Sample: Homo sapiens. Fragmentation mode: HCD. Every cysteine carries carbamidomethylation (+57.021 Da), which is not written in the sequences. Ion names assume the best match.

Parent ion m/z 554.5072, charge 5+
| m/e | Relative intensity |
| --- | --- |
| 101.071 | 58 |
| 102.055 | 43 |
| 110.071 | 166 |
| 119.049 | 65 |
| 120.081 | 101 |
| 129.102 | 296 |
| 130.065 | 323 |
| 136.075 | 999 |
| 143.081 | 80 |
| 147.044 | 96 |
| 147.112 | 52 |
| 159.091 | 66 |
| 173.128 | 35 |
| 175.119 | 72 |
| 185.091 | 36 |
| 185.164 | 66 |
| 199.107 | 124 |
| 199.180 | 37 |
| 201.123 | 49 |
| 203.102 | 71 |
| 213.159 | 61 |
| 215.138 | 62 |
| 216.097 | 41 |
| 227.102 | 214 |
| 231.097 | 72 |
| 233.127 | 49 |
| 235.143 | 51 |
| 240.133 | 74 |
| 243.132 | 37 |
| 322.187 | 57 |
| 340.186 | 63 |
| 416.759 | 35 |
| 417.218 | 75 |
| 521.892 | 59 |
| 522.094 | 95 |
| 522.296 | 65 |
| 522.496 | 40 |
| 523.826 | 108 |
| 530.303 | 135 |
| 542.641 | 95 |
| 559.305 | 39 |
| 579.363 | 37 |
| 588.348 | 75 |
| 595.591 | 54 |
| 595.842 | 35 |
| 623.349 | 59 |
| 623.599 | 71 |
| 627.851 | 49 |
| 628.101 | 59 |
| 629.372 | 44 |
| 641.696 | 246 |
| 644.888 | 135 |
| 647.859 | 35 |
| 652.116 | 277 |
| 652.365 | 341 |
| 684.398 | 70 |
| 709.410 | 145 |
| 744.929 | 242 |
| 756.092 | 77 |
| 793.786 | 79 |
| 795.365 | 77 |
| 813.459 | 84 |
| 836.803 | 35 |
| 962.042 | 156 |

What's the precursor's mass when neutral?
The neutral mass is 2767.500 Da, from (m/z − 1.00728) × 5.

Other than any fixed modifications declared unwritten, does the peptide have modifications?
No, there is none to report.

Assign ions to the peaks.
ion	m/z
y1+ +R	175.119
y5+	579.363
y7++ +PR	416.759
y9++ +LT	523.826
y10++ +E	588.348
y11++ +L	644.888
y12++ +E	709.410
y13++ +A	744.929
y14++ +H	813.459
y14+++	542.641
y17++ +PSI	962.042
y17+++	641.696
y18+++ +K	684.398
y20+++ +SQ	756.092
y21+++ +L	793.786
y22+++ +E	836.803
y23^5 +P	521.892
a2+	233.127
int. LS-CO	173.128
int. PS	185.091
int. TP	199.107
int. LS	201.123
int. LT	215.138
int. SQ	216.097
int. PE	227.102
int. EL	243.132
int. IHA	322.187
int. PEL	340.186
imm Q	101.071
imm E	102.055
imm H	110.071
imm Y	136.075
y23^5 iso1	522.094
y23^5 iso2	522.296
y23^5 iso3	522.496

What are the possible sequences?
1) YPELSQKPSIHAELELTPRPLPPR [0.99]